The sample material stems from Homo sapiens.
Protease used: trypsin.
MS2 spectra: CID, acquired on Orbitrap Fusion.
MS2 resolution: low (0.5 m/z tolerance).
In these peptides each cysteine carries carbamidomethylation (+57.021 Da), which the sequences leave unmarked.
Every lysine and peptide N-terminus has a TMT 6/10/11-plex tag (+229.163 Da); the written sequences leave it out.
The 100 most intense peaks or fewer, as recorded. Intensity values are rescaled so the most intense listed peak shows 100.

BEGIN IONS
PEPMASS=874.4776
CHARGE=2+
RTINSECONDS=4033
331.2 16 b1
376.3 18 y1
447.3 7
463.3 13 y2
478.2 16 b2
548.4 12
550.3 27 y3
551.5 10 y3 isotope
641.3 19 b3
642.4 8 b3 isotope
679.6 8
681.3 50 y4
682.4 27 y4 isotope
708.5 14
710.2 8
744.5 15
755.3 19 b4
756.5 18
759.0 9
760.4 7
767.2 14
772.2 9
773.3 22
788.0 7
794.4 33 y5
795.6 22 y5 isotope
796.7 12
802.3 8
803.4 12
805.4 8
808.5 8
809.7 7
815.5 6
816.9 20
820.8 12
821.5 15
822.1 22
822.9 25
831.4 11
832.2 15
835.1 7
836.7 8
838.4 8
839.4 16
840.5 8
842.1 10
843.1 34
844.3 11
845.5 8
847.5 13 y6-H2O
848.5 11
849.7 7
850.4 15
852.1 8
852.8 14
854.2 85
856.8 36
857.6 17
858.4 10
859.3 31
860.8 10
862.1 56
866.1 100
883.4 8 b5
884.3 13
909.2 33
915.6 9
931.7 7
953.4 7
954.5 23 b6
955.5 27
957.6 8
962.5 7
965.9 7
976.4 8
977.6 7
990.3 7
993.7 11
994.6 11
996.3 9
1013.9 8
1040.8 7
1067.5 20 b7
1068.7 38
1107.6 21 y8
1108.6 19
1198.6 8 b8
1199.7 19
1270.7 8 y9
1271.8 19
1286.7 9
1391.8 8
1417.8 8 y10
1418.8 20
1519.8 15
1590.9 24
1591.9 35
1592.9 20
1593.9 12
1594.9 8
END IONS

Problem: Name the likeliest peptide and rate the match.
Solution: TFYNQAIMSSK
Estimated probability: 0.99
Lower-ranked matches: n/a

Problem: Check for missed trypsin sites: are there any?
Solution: Missed sites: 0.

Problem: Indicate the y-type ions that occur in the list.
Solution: y1, y2, y3, y4, y5, y8, y9 and y10.

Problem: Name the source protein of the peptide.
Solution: Methylcrotonoyl-CoA carboxylase beta chain, mitochondrial (MCCC2, Q9HCC0), residues 194 to 204.